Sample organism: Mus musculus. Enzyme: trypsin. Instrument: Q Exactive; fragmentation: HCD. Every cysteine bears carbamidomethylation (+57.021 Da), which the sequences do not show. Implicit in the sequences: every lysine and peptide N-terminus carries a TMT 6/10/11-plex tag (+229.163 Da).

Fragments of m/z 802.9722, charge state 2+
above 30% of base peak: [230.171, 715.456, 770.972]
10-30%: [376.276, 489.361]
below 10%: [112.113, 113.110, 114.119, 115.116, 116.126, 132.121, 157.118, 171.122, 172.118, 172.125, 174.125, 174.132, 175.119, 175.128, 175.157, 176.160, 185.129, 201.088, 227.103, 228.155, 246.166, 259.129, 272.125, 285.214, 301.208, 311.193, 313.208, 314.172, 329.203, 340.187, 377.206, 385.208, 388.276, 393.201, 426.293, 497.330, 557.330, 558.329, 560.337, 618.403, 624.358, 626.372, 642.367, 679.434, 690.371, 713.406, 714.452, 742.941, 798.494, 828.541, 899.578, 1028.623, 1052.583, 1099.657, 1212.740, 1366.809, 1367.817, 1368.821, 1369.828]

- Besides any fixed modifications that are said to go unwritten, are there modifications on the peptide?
  Yes, it carries dioxidation on M1.

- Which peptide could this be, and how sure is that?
  M[Dioxidation]IAEAIPELK
Estimated probability: 0.90

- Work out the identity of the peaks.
  376.276	y1
489.361	y2
618.403	y3
715.456	y4
828.541	y5
899.578	y6
1028.623	y7
1099.657	y8
1212.740	y9
393.201	b1
185.129	IA internal
201.088	AE internal
227.103	PE internal
272.125	AEA internal
314.172	IAE internal
340.187	IPE internal
385.208	IAEA internal
230.171	whole tag

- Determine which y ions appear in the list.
  y1, y2, y3, y4, y5, y6, y7, y8 and y9.

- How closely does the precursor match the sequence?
  +2.3 ppm, based on a calculated m/z of 802.9703.

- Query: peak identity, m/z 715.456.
  That's y4 at m/z 715.456, in other words the last 4 residues (PELK), charge 1+.